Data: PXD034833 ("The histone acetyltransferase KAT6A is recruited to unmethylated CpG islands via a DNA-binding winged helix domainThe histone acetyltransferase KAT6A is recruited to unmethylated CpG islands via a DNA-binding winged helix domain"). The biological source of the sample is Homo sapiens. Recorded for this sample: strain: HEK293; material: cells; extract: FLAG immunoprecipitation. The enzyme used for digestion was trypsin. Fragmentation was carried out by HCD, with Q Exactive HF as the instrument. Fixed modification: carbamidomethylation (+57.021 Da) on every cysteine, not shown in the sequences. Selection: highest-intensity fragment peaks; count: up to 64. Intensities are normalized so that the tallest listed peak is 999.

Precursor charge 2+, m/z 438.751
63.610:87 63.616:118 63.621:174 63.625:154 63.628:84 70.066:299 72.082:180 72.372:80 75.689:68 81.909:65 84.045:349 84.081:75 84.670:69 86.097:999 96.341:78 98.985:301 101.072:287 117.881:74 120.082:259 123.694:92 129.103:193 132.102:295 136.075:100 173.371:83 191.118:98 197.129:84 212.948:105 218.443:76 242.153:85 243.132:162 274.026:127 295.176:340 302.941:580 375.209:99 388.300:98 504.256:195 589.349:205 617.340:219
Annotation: y(1) at 132.10 | b(3) at 375.21 | b(4) at 504.26 | b(5) at 617.34 | y(2)-NH3 at 243.13 | a(2) at 191.12 | a(5) at 589.35 | immonium E-H2O at 84.05 | immonium L/I at 86.10 | immonium Q at 101.07 | immonium F at 120.08
Peptide call: AFREIQL, probability 0.95
Calculated mass: 875.4865 Da | Share of listed intensity explained: 45% | Bonds covered: 4 of 6 | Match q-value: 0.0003 | Protein match: Ribosome biogenesis protein NOP53 (NOP53, Q9NZM5) | Location: 472-478 | Measured neutral mass: 875.487 Da | Residues whose order the peaks leave open: A1-R3